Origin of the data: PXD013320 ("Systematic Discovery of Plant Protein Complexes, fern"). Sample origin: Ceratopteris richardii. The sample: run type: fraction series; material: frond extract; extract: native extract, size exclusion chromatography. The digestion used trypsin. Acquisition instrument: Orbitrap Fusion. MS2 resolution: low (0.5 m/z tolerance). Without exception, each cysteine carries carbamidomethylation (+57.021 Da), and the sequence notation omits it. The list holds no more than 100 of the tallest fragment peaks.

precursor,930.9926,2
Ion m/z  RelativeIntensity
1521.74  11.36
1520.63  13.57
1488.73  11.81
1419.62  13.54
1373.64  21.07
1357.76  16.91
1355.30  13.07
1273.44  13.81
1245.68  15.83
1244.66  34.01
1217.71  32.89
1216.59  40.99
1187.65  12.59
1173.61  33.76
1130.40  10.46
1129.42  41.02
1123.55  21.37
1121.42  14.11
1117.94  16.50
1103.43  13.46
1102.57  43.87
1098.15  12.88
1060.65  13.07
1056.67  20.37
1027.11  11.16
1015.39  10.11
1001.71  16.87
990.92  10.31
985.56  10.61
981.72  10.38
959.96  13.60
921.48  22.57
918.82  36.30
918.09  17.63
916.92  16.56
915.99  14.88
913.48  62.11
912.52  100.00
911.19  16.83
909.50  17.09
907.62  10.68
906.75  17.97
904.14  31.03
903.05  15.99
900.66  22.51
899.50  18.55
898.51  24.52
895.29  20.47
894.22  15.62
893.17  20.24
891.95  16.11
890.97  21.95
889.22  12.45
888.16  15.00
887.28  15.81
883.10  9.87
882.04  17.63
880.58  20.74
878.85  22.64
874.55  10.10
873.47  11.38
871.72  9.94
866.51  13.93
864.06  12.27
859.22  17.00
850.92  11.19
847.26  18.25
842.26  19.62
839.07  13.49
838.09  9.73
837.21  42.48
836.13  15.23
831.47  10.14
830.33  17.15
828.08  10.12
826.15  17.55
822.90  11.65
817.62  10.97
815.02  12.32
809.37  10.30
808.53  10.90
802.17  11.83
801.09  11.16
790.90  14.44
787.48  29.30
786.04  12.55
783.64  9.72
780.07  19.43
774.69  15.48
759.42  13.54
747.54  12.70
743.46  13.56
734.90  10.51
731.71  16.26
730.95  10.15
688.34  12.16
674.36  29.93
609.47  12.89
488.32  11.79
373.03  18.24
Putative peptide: VVASM(ox)IAATTILWDPEK
Confidence: confident
Formula: C84H137N19O26S
Matched intensity: 15%
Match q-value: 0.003
Species: Ceratopteris richardii
Explained peaks:
y4	488.32
y5	674.36
b7	688.34
b8	759.42
y6	787.48
y9	1102.57
y9+i	1103.43
y10	1173.61
b12	1187.65
y11	1244.66
y11+i	1245.68
y12	1357.76
b14	1488.73